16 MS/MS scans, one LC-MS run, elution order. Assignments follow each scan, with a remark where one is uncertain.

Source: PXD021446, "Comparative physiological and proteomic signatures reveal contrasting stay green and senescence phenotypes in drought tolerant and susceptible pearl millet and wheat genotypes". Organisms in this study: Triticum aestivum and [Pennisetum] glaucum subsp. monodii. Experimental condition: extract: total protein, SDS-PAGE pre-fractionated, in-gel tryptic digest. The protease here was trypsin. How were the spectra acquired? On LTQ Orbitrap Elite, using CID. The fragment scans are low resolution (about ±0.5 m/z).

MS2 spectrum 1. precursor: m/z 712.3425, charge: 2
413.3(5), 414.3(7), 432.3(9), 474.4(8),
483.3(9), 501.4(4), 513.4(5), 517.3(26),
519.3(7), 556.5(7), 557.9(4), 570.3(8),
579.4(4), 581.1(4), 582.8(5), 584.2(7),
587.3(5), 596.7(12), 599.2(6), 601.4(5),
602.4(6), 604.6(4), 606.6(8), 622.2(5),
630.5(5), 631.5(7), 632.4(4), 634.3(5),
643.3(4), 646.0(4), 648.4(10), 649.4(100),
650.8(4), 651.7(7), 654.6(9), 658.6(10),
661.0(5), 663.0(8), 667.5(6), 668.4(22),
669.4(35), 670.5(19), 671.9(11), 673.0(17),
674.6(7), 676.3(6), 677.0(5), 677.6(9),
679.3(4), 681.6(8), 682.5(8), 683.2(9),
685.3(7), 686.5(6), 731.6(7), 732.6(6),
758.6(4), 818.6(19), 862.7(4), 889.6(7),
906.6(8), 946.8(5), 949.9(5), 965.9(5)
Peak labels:
y4: 517.3
y5: 630.5
y6: 731.6
y7: 818.6
b5: 432.3
b6: 519.3
b5-H2O: 414.3
b6-H2O: 501.4
b10-H2O: 889.6
Proposed sequence: STGADSSSTLGNK(+43.01)R (confidence 90%)
Calculated mass: 1422.6699 Da

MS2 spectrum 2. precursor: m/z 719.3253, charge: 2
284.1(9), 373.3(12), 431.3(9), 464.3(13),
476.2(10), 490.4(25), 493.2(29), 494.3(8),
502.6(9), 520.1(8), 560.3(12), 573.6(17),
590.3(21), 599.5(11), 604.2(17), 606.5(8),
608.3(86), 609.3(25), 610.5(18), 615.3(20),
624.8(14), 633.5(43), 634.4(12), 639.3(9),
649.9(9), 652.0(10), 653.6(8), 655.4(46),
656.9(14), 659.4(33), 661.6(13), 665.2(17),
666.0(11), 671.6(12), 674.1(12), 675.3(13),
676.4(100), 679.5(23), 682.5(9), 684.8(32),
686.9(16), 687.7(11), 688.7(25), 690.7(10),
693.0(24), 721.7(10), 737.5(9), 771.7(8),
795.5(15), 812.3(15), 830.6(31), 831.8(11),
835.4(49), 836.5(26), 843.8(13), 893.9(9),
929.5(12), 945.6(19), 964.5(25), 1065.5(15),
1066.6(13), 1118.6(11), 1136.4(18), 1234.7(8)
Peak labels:
y5: 493.2
y6: 608.3
y8: 835.4
y9: 964.5
y10: 1065.5
y12++: 633.5
b4: 373.3
b8: 830.6
y6-H2O: 590.3
y11-H2O: 1118.6
b3-H2O: 284.1
y5 isotope: 494.3
y6 isotope: 609.3
b8 isotope: 831.8
y8 isotope: 836.5
y10 isotope: 1066.6
Proposed sequence: TAEATENIN(+0.98)GSSSR (confidence 98%)
Calculated mass: 1436.6379 Da

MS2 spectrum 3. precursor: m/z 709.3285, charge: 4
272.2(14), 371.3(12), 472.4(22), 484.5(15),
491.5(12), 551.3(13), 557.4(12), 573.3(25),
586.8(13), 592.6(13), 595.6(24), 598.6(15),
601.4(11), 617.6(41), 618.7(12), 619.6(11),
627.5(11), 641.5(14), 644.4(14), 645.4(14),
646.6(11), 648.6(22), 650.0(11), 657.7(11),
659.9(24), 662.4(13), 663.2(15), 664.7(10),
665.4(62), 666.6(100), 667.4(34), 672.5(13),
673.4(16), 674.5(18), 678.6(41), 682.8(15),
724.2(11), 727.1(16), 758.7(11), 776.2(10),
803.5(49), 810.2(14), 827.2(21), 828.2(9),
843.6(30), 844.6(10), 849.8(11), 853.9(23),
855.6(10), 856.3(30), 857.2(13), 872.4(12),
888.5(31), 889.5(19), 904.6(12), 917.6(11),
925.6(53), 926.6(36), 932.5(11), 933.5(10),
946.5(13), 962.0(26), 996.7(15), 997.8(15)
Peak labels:
y2: 272.2
y3: 371.3
y4: 472.4
y5: 573.3
y7: 803.5
y8: 932.5
y14++: 810.2
y17++: 925.6
y17+++: 617.6
y19++: 996.7
y25+++: 856.3
b8: 843.6
b8 isotope: 844.6
Proposed sequence: K(+43.01)PSATEADAAGSSGDKEEKEDDTTVPR (confidence 65%); alternatively (+43.01)-KPSATEADAAGSSGDKEEKEDDTTVPR (confidence 15%)
These differ only in where the modification sits.

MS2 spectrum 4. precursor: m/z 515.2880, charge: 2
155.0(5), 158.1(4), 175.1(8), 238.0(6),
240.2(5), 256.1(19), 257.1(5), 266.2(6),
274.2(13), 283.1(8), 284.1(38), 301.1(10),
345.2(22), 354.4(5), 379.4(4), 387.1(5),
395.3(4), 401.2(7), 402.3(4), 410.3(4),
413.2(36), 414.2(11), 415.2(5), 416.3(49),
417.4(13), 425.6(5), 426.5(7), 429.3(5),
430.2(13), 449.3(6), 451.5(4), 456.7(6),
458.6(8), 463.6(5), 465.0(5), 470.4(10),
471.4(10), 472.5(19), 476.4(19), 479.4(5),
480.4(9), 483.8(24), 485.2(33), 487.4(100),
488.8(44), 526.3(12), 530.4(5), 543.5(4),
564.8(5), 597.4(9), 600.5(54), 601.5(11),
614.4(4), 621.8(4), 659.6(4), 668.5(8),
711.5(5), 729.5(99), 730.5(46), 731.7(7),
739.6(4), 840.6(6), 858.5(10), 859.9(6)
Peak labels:
y1: 175.1
y2: 274.2
y3: 345.2
y4: 416.3
y5: 487.4
y6: 600.5
y7: 729.5
y8: 858.5
b2: 301.1
b3: 430.2
b4: 543.5
b5: 614.4
y1-NH3: 158.1
y5-NH3: 470.4
y7-H2O: 711.5
b2-H2O: 283.1
b2-NH3: 284.1
b3-NH3: 413.2
b4-NH3: 526.3
b5-NH3: 597.4
b3-NH3 isotope: 414.2
y4 isotope: 417.4
y6 isotope: 601.5
y7 isotope: 730.5
Proposed sequence: K(+43.01)EEIAAAVR (confidence 60%); alternatively (+43.01)-KEEIAAAVR (confidence 30%)
These differ only in where the modification sits.

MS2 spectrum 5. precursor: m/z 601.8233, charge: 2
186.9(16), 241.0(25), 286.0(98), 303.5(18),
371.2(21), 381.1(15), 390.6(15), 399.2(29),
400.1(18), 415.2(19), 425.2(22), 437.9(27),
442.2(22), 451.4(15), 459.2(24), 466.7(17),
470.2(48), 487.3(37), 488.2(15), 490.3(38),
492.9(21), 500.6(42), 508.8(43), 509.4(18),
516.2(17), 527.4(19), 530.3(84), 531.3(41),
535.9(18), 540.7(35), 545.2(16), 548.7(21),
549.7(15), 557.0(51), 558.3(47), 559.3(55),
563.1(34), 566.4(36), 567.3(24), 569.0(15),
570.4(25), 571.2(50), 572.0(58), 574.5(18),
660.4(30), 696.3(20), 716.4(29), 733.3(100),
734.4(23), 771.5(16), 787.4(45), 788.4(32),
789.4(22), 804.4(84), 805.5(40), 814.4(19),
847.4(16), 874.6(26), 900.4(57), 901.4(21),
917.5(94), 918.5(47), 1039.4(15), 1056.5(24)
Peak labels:
y4: 490.3
y6: 733.3
y7: 804.4
y8: 917.5
y8++: 459.2
y9++: 508.8
b2: 186.9
b3: 286.0
b4: 399.2
b5: 470.2
b8: 814.4
b10: 1056.5
b4-H2O: 381.1
b7-NH3: 696.3
b10-NH3: 1039.4
a5: 442.2
a4 or y3-H2O: 371.2
y6 isotope: 734.4
y7 isotope: 805.5
y8 isotope: 918.5
Proposed sequence: DAVLANETAK(+43.01)K (confidence 90%)
Calculated mass: 1201.6303 Da

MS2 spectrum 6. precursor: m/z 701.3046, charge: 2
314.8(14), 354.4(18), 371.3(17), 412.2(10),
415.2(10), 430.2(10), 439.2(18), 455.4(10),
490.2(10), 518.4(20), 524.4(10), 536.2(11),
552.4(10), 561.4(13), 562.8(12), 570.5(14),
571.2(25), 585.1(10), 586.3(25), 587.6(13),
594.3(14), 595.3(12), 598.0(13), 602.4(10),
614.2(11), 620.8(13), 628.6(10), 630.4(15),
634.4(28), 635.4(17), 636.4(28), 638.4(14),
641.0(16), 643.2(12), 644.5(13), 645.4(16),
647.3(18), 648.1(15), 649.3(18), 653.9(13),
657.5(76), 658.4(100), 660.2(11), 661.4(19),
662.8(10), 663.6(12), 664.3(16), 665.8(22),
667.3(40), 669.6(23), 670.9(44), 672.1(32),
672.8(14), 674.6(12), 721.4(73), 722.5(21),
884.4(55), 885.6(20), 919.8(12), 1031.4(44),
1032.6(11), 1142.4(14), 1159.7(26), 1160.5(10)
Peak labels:
y5: 634.4
y6: 721.4
y7: 884.4
y8: 1031.4
y9: 1159.7
b3: 371.3
b4: 518.4
y6 isotope: 722.5
y7 isotope: 885.6
y8 isotope: 1032.6
y9 isotope: 1160.5
Proposed sequence: AK(+43.01)QFYSNDDDR (confidence 85%)
Calculated mass: 1400.5957 Da

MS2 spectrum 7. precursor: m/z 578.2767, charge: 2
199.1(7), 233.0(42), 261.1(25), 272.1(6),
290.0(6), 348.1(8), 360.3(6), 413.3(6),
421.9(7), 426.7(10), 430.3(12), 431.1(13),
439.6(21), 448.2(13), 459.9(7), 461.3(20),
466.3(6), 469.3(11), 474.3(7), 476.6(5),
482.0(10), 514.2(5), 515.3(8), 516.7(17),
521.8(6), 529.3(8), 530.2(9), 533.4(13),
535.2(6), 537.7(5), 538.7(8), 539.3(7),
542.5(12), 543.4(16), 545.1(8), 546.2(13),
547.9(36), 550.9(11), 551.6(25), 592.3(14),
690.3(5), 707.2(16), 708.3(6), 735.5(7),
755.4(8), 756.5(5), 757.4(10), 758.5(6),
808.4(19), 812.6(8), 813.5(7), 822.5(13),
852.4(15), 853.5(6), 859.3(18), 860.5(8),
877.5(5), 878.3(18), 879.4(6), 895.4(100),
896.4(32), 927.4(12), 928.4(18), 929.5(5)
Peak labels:
y3: 461.3
y4: 592.3
y5: 707.2
y6: 808.4
y7: 895.4
y7++: 448.2
b2: 261.1
b3: 348.1
y2-H2O: 272.1
y5-NH3: 690.3
y7-H2O: 877.5
y7-NH3: 878.3
b4-H2O: 431.1
b5-H2O: 546.2
a2: 233.0
y5 isotope: 708.3
y7-NH3 isotope: 879.4
y7 isotope: 896.4
Proposed sequence: FLSTDMK(+43.01)DR (confidence 90%)
Calculated mass: 1154.5390 Da

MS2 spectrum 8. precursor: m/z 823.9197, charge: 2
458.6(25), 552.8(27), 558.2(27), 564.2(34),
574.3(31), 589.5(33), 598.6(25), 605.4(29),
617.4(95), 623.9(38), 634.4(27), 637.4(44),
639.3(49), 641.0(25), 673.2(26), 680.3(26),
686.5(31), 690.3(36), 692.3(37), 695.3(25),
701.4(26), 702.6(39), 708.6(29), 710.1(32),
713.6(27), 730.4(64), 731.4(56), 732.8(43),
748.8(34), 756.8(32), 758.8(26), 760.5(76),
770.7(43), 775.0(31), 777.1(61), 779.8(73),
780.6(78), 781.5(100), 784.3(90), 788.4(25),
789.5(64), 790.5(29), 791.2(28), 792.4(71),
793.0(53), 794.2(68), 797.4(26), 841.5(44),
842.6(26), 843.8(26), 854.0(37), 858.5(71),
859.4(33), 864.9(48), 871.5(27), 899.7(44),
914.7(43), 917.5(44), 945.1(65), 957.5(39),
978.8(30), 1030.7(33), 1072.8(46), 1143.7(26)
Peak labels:
y5: 617.4
y6: 730.4
y7: 858.5
y8: 957.5
y10: 1143.7
b7: 690.3
b8: 789.5
b9: 917.5
b8 isotope: 790.5
y7 isotope: 859.4
Proposed sequence: LTSSDADVQIEAAK(+43.01)R (confidence 90%)
Calculated mass: 1645.8271 Da

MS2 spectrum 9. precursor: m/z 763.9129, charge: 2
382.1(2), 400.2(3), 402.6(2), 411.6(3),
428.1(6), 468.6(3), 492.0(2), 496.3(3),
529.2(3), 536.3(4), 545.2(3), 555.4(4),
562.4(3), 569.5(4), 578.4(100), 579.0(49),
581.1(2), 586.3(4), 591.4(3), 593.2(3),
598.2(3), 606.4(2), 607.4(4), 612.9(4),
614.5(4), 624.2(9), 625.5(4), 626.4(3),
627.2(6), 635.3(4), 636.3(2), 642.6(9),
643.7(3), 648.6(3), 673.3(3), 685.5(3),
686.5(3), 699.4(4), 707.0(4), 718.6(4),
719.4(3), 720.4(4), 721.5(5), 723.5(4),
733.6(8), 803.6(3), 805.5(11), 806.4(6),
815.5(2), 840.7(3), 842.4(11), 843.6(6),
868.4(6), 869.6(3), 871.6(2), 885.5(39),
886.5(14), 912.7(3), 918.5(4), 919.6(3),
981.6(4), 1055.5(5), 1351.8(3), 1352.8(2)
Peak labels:
y5: 673.3
y7: 885.5
y9: 1055.5
b5: 529.2
b6: 642.6
y7-NH3: 868.4
y8-NH3: 981.6
b6-H2O: 624.2
b7-H2O: 721.5
b6 isotope: 643.7
y7-NH3 isotope: 869.6
y7 isotope: 886.5
Proposed sequence: LTEQGLPDDLVK(+43.01)R (confidence 75%)

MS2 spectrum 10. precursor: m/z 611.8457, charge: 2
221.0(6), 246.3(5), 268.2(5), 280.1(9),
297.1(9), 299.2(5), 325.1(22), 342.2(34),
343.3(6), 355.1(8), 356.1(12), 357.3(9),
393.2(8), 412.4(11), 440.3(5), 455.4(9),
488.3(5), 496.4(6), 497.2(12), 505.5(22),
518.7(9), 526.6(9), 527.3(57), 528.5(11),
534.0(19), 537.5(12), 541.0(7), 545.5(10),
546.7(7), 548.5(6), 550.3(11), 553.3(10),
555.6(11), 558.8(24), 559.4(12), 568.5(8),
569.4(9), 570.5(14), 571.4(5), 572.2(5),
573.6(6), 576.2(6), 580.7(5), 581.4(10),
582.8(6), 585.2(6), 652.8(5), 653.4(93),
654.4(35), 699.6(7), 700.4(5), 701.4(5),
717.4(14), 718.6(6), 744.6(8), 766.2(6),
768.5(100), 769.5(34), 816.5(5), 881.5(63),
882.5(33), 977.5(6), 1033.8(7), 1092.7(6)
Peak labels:
y2: 246.3
y3: 393.2
y5: 653.4
y6: 768.5
y7: 881.5
y8++: 527.3
y9++: 555.6
b3: 342.2
b4: 455.4
b5: 570.5
b8: 977.5
b5-NH3: 553.3
b5 isotope: 571.4
y5 isotope: 654.4
y6 isotope: 769.5
y7 isotope: 882.5
Proposed sequence: LGK(+43.01)IDPYFVK (confidence 80%); alternatively (+43.01)-LGKIDPYFVK (confidence 10%)
These differ only in where the modification sits.

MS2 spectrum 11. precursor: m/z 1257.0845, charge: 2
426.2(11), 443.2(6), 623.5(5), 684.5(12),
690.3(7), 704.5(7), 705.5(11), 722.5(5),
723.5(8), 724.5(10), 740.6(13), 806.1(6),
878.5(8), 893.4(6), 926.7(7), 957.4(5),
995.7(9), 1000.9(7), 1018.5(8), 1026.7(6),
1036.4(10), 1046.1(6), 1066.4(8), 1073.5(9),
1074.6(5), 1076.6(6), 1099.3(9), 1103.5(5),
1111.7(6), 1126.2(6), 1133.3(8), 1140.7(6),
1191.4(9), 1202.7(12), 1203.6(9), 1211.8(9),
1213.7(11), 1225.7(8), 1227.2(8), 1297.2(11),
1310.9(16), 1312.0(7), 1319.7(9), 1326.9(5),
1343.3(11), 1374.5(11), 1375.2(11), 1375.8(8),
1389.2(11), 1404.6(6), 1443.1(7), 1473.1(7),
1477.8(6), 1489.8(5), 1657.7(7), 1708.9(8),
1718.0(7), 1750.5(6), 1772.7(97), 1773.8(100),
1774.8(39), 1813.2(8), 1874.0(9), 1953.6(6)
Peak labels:
y5: 684.5
y7: 926.7
y8: 1073.5
y9: 1202.7
y11: 1374.5
y15: 1772.7
b4: 443.2
b7: 740.6
b13: 1310.9
b4-NH3: 426.2
b6-H2O: 623.5
b7-H2O: 722.5
b7-NH3: 723.5
y8 isotope: 1074.6
y9 isotope: 1203.6
b13 isotope: 1312.0
y15 isotope: 1773.8
Proposed sequence: EANQPTVPSTIGDEFEINTFM(+15.99)R via the M+1 peak (confidence 85%)
Calculated mass: 2511.1588 Da

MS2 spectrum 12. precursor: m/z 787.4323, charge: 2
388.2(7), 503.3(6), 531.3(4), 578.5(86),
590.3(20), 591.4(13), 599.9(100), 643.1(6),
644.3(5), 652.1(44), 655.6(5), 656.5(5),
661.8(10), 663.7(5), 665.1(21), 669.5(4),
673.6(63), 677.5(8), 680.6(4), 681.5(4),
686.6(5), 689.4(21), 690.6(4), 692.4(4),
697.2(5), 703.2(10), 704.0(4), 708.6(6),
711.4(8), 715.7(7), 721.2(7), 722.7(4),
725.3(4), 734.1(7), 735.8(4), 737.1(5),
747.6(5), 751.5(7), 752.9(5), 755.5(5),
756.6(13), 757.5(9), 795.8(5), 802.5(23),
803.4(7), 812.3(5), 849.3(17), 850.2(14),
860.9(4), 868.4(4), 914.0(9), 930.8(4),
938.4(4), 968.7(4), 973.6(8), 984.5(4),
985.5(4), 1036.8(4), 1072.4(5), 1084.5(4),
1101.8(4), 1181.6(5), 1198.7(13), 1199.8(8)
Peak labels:
y4: 388.2
y5: 503.3
y6: 590.3
y7: 689.4
y8: 802.5
y9: 973.6
y12: 1198.7
y12++: 599.9
y13++: 673.6
b9: 984.5
b8-NH3: 868.4
y8 isotope: 803.4
y12 isotope: 1199.8
Proposed sequence: IDFPGAK(+43.01)LVSDAVAK (confidence 75%)

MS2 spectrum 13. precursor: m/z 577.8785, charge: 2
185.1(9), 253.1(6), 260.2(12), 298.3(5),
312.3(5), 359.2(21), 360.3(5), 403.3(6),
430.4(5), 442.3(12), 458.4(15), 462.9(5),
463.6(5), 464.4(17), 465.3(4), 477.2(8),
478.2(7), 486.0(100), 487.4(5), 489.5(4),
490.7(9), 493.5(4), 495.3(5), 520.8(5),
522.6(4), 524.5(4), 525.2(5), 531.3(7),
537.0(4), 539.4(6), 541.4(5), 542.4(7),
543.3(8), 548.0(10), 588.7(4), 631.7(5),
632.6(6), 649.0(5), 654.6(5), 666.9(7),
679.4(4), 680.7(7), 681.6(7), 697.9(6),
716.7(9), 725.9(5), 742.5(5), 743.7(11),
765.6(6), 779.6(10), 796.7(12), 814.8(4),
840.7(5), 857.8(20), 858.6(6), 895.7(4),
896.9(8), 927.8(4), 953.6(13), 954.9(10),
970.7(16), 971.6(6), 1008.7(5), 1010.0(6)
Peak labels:
y2: 260.2
y3: 359.2
y4: 458.4
y6: 742.5
y7: 857.8
y8: 970.7
y8++: 486.0
b2: 185.1
b3: 298.3
b7: 796.7
b8: 895.7
b9: 1008.7
y8-NH3: 953.6
b7-NH3: 779.6
y3 isotope: 360.3
y8 isotope: 971.6
Proposed sequence: ALLDK(+43.01)LVVLK (confidence 70%)

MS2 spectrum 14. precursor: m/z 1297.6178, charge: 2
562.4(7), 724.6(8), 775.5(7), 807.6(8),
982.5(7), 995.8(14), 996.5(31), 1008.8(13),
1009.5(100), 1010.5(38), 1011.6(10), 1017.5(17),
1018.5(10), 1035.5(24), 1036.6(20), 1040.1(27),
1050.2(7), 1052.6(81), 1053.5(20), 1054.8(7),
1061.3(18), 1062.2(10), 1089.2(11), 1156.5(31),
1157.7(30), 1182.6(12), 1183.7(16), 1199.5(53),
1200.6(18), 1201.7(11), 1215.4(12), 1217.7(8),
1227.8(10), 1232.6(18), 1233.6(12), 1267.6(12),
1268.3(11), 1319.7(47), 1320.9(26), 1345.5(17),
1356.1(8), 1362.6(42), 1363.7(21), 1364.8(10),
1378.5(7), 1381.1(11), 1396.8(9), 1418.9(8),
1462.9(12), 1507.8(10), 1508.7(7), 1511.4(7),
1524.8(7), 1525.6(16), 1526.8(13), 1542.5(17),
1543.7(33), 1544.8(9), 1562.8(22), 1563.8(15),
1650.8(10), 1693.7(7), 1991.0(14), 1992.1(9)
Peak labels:
y4: 562.4
y8: 1052.6
y9: 1199.5
y10: 1362.6
y12: 1562.8
y13: 1693.7
y17++: 1017.5
y18++: 1061.3
b12: 1232.6
y6-NH3: 775.5
y8-NH3: 1035.5
y9-NH3: 1182.6
y10-NH3: 1345.5
b13-NH3: 1378.5
b14-H2O: 1524.8
b14-NH3: 1525.6
y8 isotope: 1053.5
y9 isotope: 1200.6
b12 isotope: 1233.6
y10 isotope: 1363.7
b14-NH3 isotope: 1526.8
y12 isotope: 1563.8
Proposed sequence: FNIVSPGADMTVYFPYTETDK(+43.01)R (confidence 40%)

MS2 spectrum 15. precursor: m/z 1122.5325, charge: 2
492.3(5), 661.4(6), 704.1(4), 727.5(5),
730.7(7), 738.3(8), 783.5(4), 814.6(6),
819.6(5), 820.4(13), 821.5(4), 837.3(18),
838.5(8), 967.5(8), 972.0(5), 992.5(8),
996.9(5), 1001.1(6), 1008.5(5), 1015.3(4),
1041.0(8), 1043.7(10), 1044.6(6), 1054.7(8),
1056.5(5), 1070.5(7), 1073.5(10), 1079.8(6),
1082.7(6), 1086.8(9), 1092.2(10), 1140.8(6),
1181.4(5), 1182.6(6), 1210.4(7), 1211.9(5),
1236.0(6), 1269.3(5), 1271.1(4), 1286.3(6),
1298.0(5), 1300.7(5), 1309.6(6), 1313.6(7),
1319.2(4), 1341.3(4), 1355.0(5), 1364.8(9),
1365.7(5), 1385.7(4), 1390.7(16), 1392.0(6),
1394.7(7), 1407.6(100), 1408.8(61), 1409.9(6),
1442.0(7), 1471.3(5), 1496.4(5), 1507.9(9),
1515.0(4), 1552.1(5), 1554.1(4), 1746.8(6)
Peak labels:
y9: 992.5
y12: 1407.6
b4: 492.3
b6: 738.3
b7: 837.3
y12-NH3: 1390.7
b7-NH3: 820.4
b7-NH3 isotope: 821.5
y12 isotope: 1408.8
Proposed sequence: DYNVDMVPK(+43.01)FMMANGTLVR (confidence 25%)

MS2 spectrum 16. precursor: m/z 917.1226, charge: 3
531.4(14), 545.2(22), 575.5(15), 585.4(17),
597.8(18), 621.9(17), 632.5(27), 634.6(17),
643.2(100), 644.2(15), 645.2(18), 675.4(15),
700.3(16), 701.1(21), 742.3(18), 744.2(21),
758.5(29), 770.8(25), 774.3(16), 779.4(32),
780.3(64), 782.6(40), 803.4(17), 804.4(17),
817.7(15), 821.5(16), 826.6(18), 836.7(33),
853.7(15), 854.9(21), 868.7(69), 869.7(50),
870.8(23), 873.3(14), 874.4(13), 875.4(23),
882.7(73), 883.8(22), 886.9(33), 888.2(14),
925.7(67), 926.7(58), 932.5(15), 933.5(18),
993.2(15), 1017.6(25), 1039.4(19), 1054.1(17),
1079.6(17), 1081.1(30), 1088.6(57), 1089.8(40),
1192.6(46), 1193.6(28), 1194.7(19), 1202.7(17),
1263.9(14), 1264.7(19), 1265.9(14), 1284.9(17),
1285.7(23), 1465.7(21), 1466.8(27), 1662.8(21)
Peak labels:
y7: 868.7
y8: 925.7
y9: 1088.6
y11: 1284.9
y13++: 744.2
y14++: 779.4
b7: 803.4
b8: 932.5
b9: 1079.6
b10: 1192.6
b13: 1465.7
b19++: 1054.1
y11++ or y5: 643.2
y7 isotope: 869.7
b10 isotope: 1193.6
Proposed sequence: WSDADVEEFIASDPVYGPQLK(+43.01)ALR (confidence 85%)
Calculated mass: 2748.3395 Da